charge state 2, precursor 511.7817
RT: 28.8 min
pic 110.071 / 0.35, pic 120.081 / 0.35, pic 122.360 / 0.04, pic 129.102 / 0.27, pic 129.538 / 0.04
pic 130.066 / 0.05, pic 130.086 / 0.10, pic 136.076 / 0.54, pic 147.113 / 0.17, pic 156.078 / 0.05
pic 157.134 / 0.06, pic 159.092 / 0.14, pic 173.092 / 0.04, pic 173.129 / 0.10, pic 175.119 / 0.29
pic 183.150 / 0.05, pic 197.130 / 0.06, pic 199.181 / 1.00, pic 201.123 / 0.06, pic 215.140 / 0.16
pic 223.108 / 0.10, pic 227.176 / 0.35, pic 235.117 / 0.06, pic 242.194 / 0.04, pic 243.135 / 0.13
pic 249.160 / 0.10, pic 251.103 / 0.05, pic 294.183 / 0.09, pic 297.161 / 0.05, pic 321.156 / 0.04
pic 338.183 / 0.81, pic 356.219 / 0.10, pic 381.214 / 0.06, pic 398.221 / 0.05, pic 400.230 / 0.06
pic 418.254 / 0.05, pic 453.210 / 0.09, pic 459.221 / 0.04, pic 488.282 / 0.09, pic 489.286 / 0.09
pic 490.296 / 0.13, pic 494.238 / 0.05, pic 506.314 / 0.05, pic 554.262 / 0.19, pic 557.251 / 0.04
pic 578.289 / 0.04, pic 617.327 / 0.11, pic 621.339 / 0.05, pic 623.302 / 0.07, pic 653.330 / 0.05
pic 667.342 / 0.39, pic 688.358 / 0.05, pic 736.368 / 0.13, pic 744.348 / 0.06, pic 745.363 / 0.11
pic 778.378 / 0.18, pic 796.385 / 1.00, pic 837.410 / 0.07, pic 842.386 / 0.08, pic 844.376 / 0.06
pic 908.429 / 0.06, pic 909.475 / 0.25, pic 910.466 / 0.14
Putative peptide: LLELTDYR 0.99
Mods: none
Molecular formula: C46H75N11O15
Error: +4.3 ppm
Matched intensity: 57%
Bond coverage: 7 of 7
Residues whose order the peaks leave open: none
Fragment ions:
pic 110.071 / 0.35 = unassigned, pic 120.081 / 0.35 = unassigned, pic 122.360 / 0.04 = unassigned, pic 129.102 / 0.27 = unassigned, pic 129.538 / 0.04 = unassigned
pic 130.066 / 0.05 = unassigned, pic 130.086 / 0.10 = unassigned, pic 136.076 / 0.54 = imm. Y, pic 147.113 / 0.17 = unassigned, pic 156.078 / 0.05 = unassigned
pic 157.134 / 0.06 = unassigned, pic 159.092 / 0.14 = unassigned, pic 173.092 / 0.04 = unassigned, pic 173.129 / 0.10 = unassigned, pic 175.119 / 0.29 = y1
pic 183.150 / 0.05 = unassigned, pic 197.130 / 0.06 = int. LT-H2O, pic 199.181 / 1.00 = a2, pic 201.123 / 0.06 = unassigned, pic 215.140 / 0.16 = int. LT
pic 223.108 / 0.10 = unassigned, pic 227.176 / 0.35 = b2, pic 235.117 / 0.06 = unassigned, pic 242.194 / 0.04 = unassigned, pic 243.135 / 0.13 = int. LE
pic 249.160 / 0.10 = unassigned, pic 251.103 / 0.05 = unassigned, pic 294.183 / 0.09 = unassigned, pic 297.161 / 0.05 = unassigned, pic 321.156 / 0.04 = y2-NH3
pic 338.183 / 0.81 = y2, pic 356.219 / 0.10 = b3, pic 381.214 / 0.06 = unassigned, pic 398.221 / 0.05 = unassigned, pic 400.230 / 0.06 = unassigned
pic 418.254 / 0.05 = unassigned, pic 453.210 / 0.09 = y3, pic 459.221 / 0.04 = unassigned, pic 488.282 / 0.09 = unassigned, pic 489.286 / 0.09 = unassigned
pic 490.296 / 0.13 = unassigned, pic 494.238 / 0.05 = unassigned, pic 506.314 / 0.05 = unassigned, pic 554.262 / 0.19 = y4, pic 557.251 / 0.04 = unassigned
pic 578.289 / 0.04 = unassigned, pic 617.327 / 0.11 = unassigned, pic 621.339 / 0.05 = unassigned, pic 623.302 / 0.07 = unassigned, pic 653.330 / 0.05 = unassigned
pic 667.342 / 0.39 = y5, pic 688.358 / 0.05 = unassigned, pic 736.368 / 0.13 = unassigned, pic 744.348 / 0.06 = unassigned, pic 745.363 / 0.11 = unassigned
pic 778.378 / 0.18 = y6-H2O, pic 796.385 / 1.00 = y6, pic 837.410 / 0.07 = unassigned, pic 842.386 / 0.08 = unassigned, pic 844.376 / 0.06 = unassigned
pic 908.429 / 0.06 = unassigned, pic 909.475 / 0.25 = y7, pic 910.466 / 0.14 = unassigned

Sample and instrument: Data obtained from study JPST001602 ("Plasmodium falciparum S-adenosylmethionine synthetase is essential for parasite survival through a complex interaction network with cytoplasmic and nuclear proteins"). The sample: organism: Plasmodium falciparum; strain: NF54; extract: streptavidin pull-down of biotinylated proteins; method: nanoLC-MS/MS Orbitrap Exploris 480 DDA positive mode. Protease: trypsin. Method used for fragmentation: HCD.